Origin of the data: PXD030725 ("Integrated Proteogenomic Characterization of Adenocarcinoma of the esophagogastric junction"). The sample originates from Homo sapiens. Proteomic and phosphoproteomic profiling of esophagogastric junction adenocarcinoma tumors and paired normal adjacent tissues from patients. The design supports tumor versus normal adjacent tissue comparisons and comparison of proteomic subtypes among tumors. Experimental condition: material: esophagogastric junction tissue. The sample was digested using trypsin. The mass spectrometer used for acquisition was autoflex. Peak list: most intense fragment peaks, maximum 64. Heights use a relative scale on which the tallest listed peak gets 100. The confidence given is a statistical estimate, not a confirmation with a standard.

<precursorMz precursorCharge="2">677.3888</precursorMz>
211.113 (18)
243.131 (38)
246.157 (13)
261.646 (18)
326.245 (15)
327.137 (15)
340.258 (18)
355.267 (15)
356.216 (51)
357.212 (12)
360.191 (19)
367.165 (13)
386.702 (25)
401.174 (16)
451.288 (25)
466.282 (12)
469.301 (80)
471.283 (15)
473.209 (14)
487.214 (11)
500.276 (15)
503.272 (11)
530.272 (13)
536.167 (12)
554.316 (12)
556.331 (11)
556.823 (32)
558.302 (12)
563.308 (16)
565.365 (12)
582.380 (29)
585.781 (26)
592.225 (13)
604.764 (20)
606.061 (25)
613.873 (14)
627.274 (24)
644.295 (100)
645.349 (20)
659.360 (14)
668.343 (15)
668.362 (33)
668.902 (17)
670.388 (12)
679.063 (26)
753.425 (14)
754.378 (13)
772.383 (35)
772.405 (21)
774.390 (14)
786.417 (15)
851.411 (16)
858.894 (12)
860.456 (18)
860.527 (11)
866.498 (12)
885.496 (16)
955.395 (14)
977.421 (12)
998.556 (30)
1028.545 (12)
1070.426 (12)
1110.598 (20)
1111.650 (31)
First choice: EIILLKPEGDAR
Est. probability: 99%
Modified residues: none; Theoretical neutral mass: 1352.7664 Da; Precursor mass error: -2.4 ppm; Share of listed intensity explained: 43%; Backbone bonds with an ion: 6 of 11; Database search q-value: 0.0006; Source protein: Nesprin-2 (SYNE2, Q8WXH0); Location: 2085-2096; Species: Homo sapiens; Measured neutral mass: 1352.763 Da; Stretches of unproven order: E1-I2, P7-D10, A11-R12
Annotated peaks: 246.157 is y2 | 644.295 is y6 | 772.405 is y7 | 386.702 is y7^2 | 885.496 is y8 | 998.556 is y9 | 1111.650 is y10 | 556.331 is y10^2 | 243.131 is b2 | 356.216 is b3 | 469.301 is b4 | 582.380 is b5 | 401.174 is y4-NH3 | 627.274 is y6-NH3 | 754.378 is y7-H2O | 451.288 is b4-H2O | 340.258 is internal-IIL | 355.267 is internal-LLK